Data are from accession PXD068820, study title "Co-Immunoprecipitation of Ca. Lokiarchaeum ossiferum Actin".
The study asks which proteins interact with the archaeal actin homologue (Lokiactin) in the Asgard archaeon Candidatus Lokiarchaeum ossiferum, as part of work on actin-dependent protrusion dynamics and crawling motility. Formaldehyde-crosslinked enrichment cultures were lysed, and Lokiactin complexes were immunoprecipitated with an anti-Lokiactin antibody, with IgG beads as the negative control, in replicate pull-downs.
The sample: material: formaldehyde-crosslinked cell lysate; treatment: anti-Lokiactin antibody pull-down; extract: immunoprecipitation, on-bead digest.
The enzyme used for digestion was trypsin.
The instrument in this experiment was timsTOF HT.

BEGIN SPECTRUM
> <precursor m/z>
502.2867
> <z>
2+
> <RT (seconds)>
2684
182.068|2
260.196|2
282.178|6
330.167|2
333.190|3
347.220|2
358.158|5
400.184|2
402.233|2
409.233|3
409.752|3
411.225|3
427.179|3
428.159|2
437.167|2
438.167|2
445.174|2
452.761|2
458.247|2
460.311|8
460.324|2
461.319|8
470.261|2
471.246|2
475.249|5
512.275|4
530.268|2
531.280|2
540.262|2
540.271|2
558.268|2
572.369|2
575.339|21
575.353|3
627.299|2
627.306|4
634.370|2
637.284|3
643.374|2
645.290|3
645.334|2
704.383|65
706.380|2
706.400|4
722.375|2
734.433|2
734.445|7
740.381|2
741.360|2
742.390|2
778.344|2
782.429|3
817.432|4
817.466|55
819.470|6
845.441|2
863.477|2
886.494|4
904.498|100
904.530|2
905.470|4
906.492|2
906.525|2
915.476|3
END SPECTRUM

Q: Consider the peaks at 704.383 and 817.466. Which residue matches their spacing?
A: For a gap of 113.083, the match is leucine or isoleucine (L/I), with residue mass 113.084.

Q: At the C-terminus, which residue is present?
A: The residue is lysine (K).

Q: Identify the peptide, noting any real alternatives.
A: VSLEDLSLK
Confidence in the match: very strong, 99%

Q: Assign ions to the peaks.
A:
| m/z | ion |
|---|---|
| 260.196 | y2 |
| 282.178 | b3-H2O |
| 330.167 | internal-SLE |
| 358.158 | internal-LED |
| 409.233 | y7++ |
| 411.225 | b4-H2O |
| 460.311 | y4 |
| 471.246 | internal-LEDL |
| 575.339 | y5 |
| 704.383 | y6 |
| 817.466 | y7 |
| 886.494 | y8-H2O |
| 904.498 | y8 |